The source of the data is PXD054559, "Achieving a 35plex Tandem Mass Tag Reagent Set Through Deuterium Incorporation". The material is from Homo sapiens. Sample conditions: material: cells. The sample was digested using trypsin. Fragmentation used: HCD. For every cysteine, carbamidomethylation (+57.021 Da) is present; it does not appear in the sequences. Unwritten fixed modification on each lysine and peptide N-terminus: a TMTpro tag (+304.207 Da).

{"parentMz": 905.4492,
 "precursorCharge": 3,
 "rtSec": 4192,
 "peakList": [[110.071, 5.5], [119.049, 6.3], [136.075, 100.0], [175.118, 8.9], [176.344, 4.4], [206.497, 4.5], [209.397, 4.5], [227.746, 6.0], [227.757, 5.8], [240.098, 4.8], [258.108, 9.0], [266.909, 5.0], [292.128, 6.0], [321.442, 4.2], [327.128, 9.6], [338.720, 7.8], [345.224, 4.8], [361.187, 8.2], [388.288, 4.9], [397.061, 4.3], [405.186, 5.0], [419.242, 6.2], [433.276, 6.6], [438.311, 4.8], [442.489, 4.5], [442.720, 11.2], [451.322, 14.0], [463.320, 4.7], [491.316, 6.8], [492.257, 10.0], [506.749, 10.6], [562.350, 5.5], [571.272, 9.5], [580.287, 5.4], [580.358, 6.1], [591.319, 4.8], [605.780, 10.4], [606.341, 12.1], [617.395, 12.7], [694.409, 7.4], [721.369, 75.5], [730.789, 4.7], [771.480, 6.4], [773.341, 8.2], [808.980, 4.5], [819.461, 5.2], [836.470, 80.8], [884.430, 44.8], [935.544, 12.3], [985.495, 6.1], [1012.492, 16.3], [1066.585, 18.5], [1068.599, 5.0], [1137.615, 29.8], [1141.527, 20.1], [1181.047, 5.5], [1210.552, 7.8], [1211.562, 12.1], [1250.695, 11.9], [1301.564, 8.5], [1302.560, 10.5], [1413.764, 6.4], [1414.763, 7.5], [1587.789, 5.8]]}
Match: SVDDYQECYLAMVPSHAVVAR
Confidence: 99%
Elemental formula: C112[13C]7H185N29[15N]2O37S2
Precursor mass error: +3.4 ppm
Intensity explained: 66%
Bonds covered: 14 of 20
Organism: Bos taurus
Precursor neutral mass: 2713.326 Da
Matched peaks:
175.118 → y1
345.224 → y3
836.470 → y8
935.544 → y9
1066.585 → y10
1137.615 → y11
1250.695 → y12
1413.764 → y13
491.316 → b2
606.341 → b3
721.369 → b4
884.430 → b5
1012.492 → b6
1141.527 → b7
1301.564 → b8
819.461 → y8-NH3
463.320 → a2
240.098 → internal QE-H2O
258.108 → internal QE
292.128 → internal YQ
492.257 → internal PSHAV
110.071 → immonium H
136.075 → immonium Y
1302.560 → b8 13C
1414.763 → y13 13C